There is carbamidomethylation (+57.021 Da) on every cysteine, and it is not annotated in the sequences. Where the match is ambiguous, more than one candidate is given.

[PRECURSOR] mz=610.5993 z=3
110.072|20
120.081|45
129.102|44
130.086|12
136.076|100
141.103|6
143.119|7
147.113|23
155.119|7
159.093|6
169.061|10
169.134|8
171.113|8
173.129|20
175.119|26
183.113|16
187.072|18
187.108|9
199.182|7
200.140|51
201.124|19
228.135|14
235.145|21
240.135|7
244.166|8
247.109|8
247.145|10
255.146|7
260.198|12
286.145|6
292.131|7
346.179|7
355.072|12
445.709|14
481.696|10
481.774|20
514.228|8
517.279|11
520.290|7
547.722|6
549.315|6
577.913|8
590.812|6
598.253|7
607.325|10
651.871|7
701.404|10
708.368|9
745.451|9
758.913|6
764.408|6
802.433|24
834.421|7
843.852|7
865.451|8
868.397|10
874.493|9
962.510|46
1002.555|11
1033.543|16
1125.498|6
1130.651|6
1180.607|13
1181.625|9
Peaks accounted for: 175.119 [y(1)] | 520.290 [y(4)] | 607.325 [y(5)] | 708.368 [y(6)] | 868.397 [y(7)] | 255.146 [y(2)-NH3] | 346.179 [y(6)-NH3++] | 235.145 [a(2)] | 120.081 [F immonium] | 136.076 [Y immonium]
Call: VYQYLAADCTSTFPR with a calcium ion in place of two protons (+37.947 Da); the site is not settled
Posterior probability: 0.40
Competing matches: something unlisted 0.60

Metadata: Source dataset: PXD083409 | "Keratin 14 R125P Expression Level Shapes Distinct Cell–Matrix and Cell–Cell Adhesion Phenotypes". Sample from Homo sapiens. Experimental condition: material: integrin adhesion complexes from keratinocytes; time: 72 h culture; extract: DTBP-crosslinked integrin adhesion complex isolation, in-gel trypsin digestion. The protease used was trypsin. MS instrument: Q Exactive HF.